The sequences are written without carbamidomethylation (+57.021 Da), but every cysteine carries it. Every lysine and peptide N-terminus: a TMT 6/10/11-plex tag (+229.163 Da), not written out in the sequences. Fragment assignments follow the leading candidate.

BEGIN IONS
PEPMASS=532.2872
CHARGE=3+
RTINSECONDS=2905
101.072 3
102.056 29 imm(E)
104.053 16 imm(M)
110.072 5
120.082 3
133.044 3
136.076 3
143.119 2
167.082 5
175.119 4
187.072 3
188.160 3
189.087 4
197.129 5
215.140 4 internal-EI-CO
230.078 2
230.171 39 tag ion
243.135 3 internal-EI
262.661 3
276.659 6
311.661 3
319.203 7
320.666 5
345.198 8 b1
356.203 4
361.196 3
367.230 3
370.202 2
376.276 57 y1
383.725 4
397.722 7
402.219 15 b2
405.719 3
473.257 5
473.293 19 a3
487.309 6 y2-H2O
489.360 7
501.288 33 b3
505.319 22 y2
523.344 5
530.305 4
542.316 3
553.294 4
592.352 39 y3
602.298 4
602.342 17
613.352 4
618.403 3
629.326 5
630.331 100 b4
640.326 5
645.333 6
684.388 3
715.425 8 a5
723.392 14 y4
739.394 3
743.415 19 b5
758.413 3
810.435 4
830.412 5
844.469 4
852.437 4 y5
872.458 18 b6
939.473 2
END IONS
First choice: N[Deamidated]GVEIEMSEK
Confidence: almost certain
Modified residues: deamidation on N1
Calculated monoisotopic mass: 1593.8326 Da
Mass error: +4.5 ppm
Intensity explained: 70%
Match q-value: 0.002
Protein's organism: Mus musculus
Measured neutral mass: 1593.840 Da
Order not fixed by the main ion series: none

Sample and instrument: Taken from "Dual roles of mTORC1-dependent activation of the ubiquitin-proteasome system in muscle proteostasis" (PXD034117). The sample was sourced from Mus musculus. Proteomics of mouse muscle with chronic mTORC1 stimulation through muscle-specific Tsc1 deletion, with or without PKB/Akt stimulation, compared with controls. The study tests how mTORC1 drives ubiquitin-proteasome system stimulation and muscle atrophy. Experimental condition: material: skeletal muscle. Proteolytic enzyme: trypsin. Analysis was carried out on Q Exactive HF.